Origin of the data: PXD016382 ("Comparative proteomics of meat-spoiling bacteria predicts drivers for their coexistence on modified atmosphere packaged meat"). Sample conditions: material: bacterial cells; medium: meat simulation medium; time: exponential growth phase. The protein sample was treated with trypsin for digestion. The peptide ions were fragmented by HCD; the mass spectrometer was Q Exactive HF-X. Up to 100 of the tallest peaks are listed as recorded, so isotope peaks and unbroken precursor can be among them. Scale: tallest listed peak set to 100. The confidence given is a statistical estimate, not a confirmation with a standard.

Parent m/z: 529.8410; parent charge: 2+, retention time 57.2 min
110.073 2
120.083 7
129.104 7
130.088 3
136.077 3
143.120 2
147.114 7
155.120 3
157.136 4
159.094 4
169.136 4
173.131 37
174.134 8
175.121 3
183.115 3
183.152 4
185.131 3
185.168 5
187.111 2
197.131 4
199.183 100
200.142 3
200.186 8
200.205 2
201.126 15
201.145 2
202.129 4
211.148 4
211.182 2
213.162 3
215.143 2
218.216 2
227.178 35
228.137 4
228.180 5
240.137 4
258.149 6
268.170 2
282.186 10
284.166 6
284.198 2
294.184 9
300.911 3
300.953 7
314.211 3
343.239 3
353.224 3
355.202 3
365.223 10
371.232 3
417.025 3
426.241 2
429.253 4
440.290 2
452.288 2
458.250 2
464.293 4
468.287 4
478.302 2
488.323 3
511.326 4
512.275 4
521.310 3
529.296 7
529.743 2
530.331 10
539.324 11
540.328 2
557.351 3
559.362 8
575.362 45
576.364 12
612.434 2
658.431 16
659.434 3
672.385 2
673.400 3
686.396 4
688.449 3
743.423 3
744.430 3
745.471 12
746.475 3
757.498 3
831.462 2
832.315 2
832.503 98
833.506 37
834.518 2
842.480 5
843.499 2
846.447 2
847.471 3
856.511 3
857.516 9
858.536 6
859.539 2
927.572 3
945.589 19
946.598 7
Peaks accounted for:
m/z 147.11: y1
m/z 294.18: y2
m/z 365.22: y3
m/z 575.36: y5
m/z 688.45: y6
m/z 745.47: y7
m/z 832.50: y8
m/z 945.59: y9
m/z 227.18: b2
m/z 314.21: b3
m/z 371.23: b4
m/z 129.10: y1-18
m/z 130.09: y1-17
m/z 927.57: y9-18
m/z 464.29: y9-18(2+)
m/z 353.22: b4-18
m/z 199.18: a2
m/z 343.24: a4
m/z 157.14: internal LA-28
m/z 173.13: internal LS-28
m/z 183.12: internal LS-18
m/z 183.15: internal LP-28
m/z 185.13: internal LA
m/z 201.13: internal LS
m/z 211.15: internal LP
m/z 240.14: internal LSG-18
m/z 258.15: internal LSG
m/z 268.17: internal GLP
m/z 282.19: internal PLA
m/z 355.20: internal SGLP
m/z 429.25: internal PLAF
m/z 120.08: immonium F
m/z 174.13: internal LS-28 13C
m/z 200.19: a2 13C
m/z 202.13: internal LS 13C
m/z 228.18: b2 13C
m/z 576.36: y5 13C
m/z 746.48: y7 13C
m/z 833.51: y8 13C
m/z 946.60: y9 13C
Sequence: ILSGLPLAFK (0.99)
Chemical formula: C52H87N11O12
Theoretical neutral mass: 1057.6536 Da
Error: +13.1 ppm
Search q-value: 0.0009
Observed mass: 1057.667 Da
Termini: one end was not made by the enzyme